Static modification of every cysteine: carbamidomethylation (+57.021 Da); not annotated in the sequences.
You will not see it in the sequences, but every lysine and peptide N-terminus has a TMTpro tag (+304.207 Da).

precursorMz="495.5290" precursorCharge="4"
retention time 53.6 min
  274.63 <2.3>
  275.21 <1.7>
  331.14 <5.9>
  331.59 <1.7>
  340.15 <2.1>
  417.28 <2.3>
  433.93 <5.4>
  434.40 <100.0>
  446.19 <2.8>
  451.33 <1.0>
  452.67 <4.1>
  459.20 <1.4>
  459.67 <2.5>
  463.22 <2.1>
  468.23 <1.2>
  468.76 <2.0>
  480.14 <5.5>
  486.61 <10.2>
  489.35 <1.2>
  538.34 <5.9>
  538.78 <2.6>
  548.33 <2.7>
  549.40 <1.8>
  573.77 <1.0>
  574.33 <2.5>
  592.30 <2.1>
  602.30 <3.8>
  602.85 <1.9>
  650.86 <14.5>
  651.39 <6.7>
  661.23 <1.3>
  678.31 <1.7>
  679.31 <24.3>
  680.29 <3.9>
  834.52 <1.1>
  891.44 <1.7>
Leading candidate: ADTSPGAWRPANK
Probability correct: 99%
Other possibilities: none in contention
Mods: only the fixed ones
Calculated mass: 1978.0882 Da
Precursor error: -0.6 ppm
Share of listed intensity explained: 70%
Bond coverage: 5 of 12
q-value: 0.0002
Species: Streptomyces formicae
Neutral mass: 1978.087 Da
Marked peaks:
mz,ion
417.28,b6²⁺
434.40,y9³⁺
452.67,b7²⁺
538.34,y6²⁺
548.33,y2-NH3
592.30,b3
602.30,y8²⁺
650.86,y9²⁺
679.31,b4
680.29,b4 isotope

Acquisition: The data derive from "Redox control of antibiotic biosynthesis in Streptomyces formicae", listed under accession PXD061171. The material is from Streptomyces formicae. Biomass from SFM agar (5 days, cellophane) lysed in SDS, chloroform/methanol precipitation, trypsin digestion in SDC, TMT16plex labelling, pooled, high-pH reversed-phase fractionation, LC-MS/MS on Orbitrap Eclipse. Recorded for this sample: material: whole-cell biomass; medium: SFM agar; time: 5 days growth. The sample was digested using trypsin. Fragmentation by CID; spectra measured on Orbitrap Eclipse. Fragment m/z values are accurate only to about 0.5.